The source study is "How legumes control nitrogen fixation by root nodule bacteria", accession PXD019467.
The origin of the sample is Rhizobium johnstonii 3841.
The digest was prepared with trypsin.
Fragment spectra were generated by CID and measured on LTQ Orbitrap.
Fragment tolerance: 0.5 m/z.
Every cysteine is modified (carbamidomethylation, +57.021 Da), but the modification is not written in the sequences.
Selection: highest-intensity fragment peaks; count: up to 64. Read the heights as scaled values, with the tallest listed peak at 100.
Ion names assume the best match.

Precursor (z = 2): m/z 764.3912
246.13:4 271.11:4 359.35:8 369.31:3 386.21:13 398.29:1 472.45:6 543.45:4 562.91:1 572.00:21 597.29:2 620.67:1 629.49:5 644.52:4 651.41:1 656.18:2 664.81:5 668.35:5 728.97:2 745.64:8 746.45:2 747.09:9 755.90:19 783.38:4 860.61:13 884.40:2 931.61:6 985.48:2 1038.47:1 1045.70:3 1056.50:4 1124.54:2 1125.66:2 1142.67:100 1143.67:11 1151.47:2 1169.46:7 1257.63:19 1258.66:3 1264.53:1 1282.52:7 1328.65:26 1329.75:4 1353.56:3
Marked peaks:
y2 +AR: 246.13
y3 +L: 359.35
y4 +L: 472.45
y5 +A: 543.45
y6 +T: 644.52
y7 +T: 745.64
y8 +D: 860.61
y9 +A: 931.61
y10 +N: 1045.70
y11 +P: 1142.67
y11²⁺: 572.00
y12 +D: 1257.63
y12²⁺: 629.49
y13 +A: 1328.65
y13²⁺: 664.81
y14²⁺ +Q: 728.97
b3 +AQA: 271.11
b4 +D: 386.21
b6 +PN: 597.29
b7 +A: 668.35
b8 +D: 783.38
b9 +T: 884.40
b10 +T: 985.48
b11 +A: 1056.50
b12 +L: 1169.46
b13 +L: 1282.52
b14 +A: 1353.56
b4-NH3: 369.31
b11-H2O: 1038.47
y7+i: 746.45
y11+i: 1143.67
y12+i: 1258.66
y13+i: 1329.75
Proposed peptide: AQADPNADTTALLAR, almost certain
Mods: none
Calculated monoisotopic mass: 1526.7689 Da
Precursor mass error: -0.7 ppm
Backbone bonds with an ion: 14 of 14
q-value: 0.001
Neutral mass: 1526.768 Da
Residues whose order the peaks leave open: none